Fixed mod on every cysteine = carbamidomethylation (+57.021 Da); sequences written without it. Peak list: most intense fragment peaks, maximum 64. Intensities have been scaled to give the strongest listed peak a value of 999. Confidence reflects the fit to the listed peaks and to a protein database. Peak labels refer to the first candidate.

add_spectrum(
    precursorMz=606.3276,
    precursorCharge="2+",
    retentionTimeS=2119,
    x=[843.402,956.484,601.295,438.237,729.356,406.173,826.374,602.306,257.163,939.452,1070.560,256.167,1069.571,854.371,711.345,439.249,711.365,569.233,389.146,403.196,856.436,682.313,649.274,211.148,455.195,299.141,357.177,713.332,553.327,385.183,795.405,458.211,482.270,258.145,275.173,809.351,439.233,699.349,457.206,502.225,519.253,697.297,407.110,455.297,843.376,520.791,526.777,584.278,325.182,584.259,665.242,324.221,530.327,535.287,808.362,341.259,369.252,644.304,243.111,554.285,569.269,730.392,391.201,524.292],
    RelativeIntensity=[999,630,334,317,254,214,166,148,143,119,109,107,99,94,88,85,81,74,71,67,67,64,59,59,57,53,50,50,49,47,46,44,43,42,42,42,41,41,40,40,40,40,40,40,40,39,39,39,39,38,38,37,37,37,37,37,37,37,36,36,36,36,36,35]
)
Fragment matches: 243.111: int. NQ, 256.167: b3, 257.163: y2-H2O, 258.145: y2-NH3, 275.173: y2, 341.259: a4, 369.252: b4, 406.173: int. NQY, 438.237: y3, 455.195: int. QYY, 526.777: y8-NH3++, 535.287: y8++, 569.233: int. NQYY, 584.278: y4-NH3, 601.295: y4, 729.356: y5, 826.374: y6-NH3, 843.402: y6, 939.452: y7-NH3, 956.484: y7, 1069.571: y8
Best hit: AALLNQYYQK 99%
Modifications: none
Monoisotopic mass: 1210.6346 Da
Stretches of unproven order: Q9-K10

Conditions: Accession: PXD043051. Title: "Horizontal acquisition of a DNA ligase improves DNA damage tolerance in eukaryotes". Species: Adineta vaga. Sample conditions: material: whole animal soluble protein extract. Enzymatic digestion was performed using trypsin. Mass spectrometer: timsTOF Pro.